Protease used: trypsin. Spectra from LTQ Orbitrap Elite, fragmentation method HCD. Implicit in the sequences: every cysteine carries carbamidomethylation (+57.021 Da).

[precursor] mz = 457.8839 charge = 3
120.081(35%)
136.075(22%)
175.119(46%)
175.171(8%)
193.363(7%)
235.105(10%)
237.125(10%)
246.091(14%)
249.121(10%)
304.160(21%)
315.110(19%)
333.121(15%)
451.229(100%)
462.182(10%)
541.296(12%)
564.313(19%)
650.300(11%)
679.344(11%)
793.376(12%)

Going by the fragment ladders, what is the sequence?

The precursor at m/z 457.8839 with charge 3+ has a neutral mass of 1370.630 Da.

For the y series, read from the C-terminus and start from water plus a proton (19.018):
y1 175.119: +156.101 = R
y2 304.160: +129.041 = E
y3 451.229: +147.069 = F
y4 564.313: +113.084 = L/I
y5 679.344: +115.031 = D
y6 793.376: +114.032 = N
MH+ - last y ion: 578.26 = an unread stretch

b ladder as read from the N-terminus, with a proton (1.007) as the base:
b2 246.091: +245.084 = maybe M + N; order not shown
b3 333.121: +87.030 = S

Across the two ladders, b 333.121 to the complement of y 793.376: 246.15 = maybe F + V; order not shown

So far the sequence reads (245.084 Da)S(246.15 Da)NDLFER, with masses in place of the unread parts. L = Leu or Ile.

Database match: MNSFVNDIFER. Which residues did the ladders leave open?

245.084: MN, 245.083 by calculation
246.15: FV, 246.137 by calculation
Whole peptide: calculated 1370.629 Da, measured 1370.630.

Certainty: 0.99
Labelled peaks: {"175.119": "y1", "304.160": "y2", "451.229": "y3", "564.313": "y4", "679.344": "y5", "793.376": "y6", "246.091": "b2", "333.121": "b3", "315.110": "b3-H2O", "462.182": "b4-H2O", "120.081": "F immonium"}